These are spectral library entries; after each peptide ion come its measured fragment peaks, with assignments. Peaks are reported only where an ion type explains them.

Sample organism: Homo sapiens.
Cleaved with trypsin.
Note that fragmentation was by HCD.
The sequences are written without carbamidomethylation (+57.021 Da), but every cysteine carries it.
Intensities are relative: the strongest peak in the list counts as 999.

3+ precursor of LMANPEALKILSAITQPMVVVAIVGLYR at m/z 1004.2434
175.119 25 y1
186.087 16 int. AN
201.106 89 int. PM-CO
217.137 144 a2
229.101 192 int. PM
230.113 69 int. TQ
245.131 140 b2
298.139 27 int. PEA
316.169 66 b3
317.128 23 int. MAN
321.155 21 y2-NH3
328.168 167 int. PMV
338.183 22 y2
427.238 111 int. PMVV
430.213 93 b4
451.263 44 y3
508.289 151 y4
526.305 25 int. PMVVV
597.344 59 int. PMVVVA
607.354 104 y5
639.285 18 b6-NH3
658.891 45 y12(2+)
676.883 22 b13(2+)
710.316 23 b7-NH3
714.416 73 y13-NH3(2+)
720.438 172 y6
727.344 50 b7
775.445 20 b15-NH3(2+)
791.474 285 y7
823.396 17 b8-NH3
840.425 61 b8
847.968 17 b16(2+)
890.545 342 y8
968.525 18 b9
989.614 381 y9
1081.599 62 b10
1088.683 196 y10
1194.692 58 b11
1219.727 119 y11
1316.774 999 y12
1352.768 77 b13
1444.841 89 y13
1465.846 58 b14
1545.887 97 y14
1694.977 52 b16
Posterior probability: 99%